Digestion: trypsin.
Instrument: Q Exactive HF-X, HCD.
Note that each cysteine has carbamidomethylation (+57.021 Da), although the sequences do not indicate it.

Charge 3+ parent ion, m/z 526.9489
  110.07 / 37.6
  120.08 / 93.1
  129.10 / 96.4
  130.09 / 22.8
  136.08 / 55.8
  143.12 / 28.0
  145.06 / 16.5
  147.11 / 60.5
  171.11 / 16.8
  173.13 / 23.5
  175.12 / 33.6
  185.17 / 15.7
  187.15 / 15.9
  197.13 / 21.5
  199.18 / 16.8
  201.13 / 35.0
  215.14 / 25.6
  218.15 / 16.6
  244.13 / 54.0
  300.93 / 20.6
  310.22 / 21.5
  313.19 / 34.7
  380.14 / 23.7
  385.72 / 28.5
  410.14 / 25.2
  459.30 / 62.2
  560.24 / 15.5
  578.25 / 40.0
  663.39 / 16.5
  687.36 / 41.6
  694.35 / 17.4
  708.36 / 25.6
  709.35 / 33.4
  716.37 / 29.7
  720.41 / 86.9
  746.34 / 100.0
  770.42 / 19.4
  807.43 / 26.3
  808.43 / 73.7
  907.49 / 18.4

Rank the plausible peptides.
1. [Gln->pyro-Glu]-QMHPTPALGGFPSKK (prob. 99%)

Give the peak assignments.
[(147.11, "y1"), (459.30, "y4"), (663.39, "y6"), (720.41, "y7"), (380.14, "b3"), (578.25, "b5"), (746.34, "b7"), (129.10, "y1-H2O"), (130.09, "y1-NH3"), (560.24, "b5-H2O"), (708.36, "b14-NH3(2+)"), (143.12, "int(LG-CO)"), (171.11, "int(LG)"), (313.19, "int(PSK)"), (110.07, "immonium H"), (120.08, "immonium F")]